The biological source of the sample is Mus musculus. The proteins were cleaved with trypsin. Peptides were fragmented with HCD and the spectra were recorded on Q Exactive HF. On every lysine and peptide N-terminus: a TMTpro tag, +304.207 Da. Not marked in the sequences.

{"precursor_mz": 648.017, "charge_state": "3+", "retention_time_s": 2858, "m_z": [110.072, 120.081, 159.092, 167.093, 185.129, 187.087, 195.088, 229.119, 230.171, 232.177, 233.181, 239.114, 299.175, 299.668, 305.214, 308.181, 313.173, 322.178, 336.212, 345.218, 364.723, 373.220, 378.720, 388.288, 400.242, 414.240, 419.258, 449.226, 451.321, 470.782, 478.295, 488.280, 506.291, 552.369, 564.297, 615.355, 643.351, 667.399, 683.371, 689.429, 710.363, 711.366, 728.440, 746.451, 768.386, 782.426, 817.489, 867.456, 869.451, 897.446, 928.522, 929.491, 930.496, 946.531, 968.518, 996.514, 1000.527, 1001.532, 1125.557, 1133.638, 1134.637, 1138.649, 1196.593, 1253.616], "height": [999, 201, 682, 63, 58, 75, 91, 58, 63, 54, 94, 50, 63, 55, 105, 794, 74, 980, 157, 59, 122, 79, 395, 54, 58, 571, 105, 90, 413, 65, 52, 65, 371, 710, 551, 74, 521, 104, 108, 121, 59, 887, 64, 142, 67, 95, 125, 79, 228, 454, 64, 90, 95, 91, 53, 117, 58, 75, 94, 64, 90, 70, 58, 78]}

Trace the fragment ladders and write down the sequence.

The uncharged mass of the precursor at m/z 648.017 (3+) is 1941.029 Da.

The y ions, taken from the C-terminus, build up from water plus a proton (19.018):
y1 451.321: +432.303 = K(+304.21)
y2 552.369: +101.048 = T
y3 689.429: +137.060 = H
y4 746.451: +57.022 = G
y5 817.489: +71.038 = A
y6 946.531: +129.042 = E
From: last y ion; to: whole peptide (MH+); difference: 995.51 = a gap, left open

b series, N-terminal end first, starting from the mass of a proton (1.007):
b 564.297: +563.290 = a gap, perhaps M + Q, after taking off the terminal +304.21
b 711.366: +147.069 = F
b 897.446: +186.080 = W
b 996.514: +99.068 = V
b 1125.557: +129.043 = E
b 1196.593: +71.036 = A
b 1253.616: +57.023 = G
MH+ minus water minus the last b ion: 670.41 = a gap, left open

Putting the steps together: {563.290}FWVEAGHTK. This is not a full sequence.

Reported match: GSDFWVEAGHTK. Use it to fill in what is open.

Gap 563.290 -> (+304.21)-GSD (563.288)
Total: 1941.024 Da calculated, 1941.029 Da from the precursor.

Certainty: near certain
Peak labels:
110.072	H immonium
120.081	F immonium
159.092	W immonium
167.093	int GH-CO
195.088	int GH
229.119	int VE
239.114	int HT
305.214	whole tag
336.212	y3-H2O++
345.218	y3++
364.723	y4-H2O++
400.242	y5-H2O++
451.321	y1
552.369	y2
564.297	b3
683.371	a4
689.429	y3
711.366	b4
728.440	y4-H2O
746.451	y4
817.489	y5
869.451	a5
897.446	b5
928.522	y6-H2O
946.531	y6
968.518	a6
996.514	b6
1125.557	b7
1196.593	b8
1253.616	b9
Looks chimeric with: NSHIAIAFDDTK (3+, m/z 647.37): b2 506.291, b3 643.351, y3 667.399, y4 782.426, y5 929.491, y6 1000.527